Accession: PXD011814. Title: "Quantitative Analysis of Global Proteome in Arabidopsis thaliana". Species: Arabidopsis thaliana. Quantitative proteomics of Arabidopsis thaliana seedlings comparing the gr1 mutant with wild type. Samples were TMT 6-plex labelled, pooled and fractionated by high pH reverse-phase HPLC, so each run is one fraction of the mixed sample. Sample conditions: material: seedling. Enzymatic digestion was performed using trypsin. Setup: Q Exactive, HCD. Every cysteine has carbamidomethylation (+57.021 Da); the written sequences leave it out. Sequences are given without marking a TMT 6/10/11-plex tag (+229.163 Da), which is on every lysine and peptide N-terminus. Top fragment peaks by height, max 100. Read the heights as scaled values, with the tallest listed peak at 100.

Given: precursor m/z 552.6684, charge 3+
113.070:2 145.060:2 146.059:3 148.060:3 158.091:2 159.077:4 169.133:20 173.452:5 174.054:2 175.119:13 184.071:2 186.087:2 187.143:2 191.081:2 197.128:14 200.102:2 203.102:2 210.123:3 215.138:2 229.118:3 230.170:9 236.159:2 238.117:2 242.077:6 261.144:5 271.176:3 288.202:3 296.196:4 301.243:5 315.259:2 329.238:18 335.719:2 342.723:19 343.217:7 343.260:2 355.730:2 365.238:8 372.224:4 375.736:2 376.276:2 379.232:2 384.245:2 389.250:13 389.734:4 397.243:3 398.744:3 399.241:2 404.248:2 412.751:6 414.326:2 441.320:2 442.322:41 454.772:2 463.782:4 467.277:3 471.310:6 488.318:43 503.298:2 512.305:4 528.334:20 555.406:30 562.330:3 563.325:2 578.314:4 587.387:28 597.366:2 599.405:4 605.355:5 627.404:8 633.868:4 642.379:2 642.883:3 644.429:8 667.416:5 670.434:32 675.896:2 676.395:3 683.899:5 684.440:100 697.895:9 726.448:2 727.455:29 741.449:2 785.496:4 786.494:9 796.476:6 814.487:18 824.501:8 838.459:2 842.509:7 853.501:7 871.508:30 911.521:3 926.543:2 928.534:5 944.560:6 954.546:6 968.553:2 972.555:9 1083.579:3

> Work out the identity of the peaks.
175.119  y1 +R
288.202  y2 +L
389.250  y3 +T
488.318  y4 +V
587.387  y5 +V
684.440  y6 +P
342.723  y6^2+
842.509  y8 +GT
329.238  b1 +V
442.322  b2 +L
555.406  b3 +L
670.434  b4 +D
727.455  b5 +G
814.487  b6 +S
871.508  b7 +G
972.555  b8 +T
158.091  y1-NH3
271.176  y2-NH3
372.224  y3-NH3
667.416  y6-NH3
384.245  y7-H2O^2+
824.501  y8-H2O
412.751  y8-H2O^2+
968.553  y10-H2O
1083.579  y11-H2O
796.476  b6-H2O
853.501  b7-H2O
954.546  b8-H2O
301.243  a1
414.326  a2
786.494  a6
944.560  a8
145.060  int GS
159.077  int GT
169.133  int PV-CO
187.143  int TL-CO
197.128  int PV
215.138  int TL
229.118  int LD
296.196  int PVV
397.243  int TPVV
230.170  cleaved tag

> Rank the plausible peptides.
VLLDGSGTPVVTLR (confidence 0.99)

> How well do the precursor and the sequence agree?
Expected m/z 552.6680; deviation +0.8 ppm.

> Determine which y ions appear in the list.
y1, y2, y3, y4, y5, y6 and y8.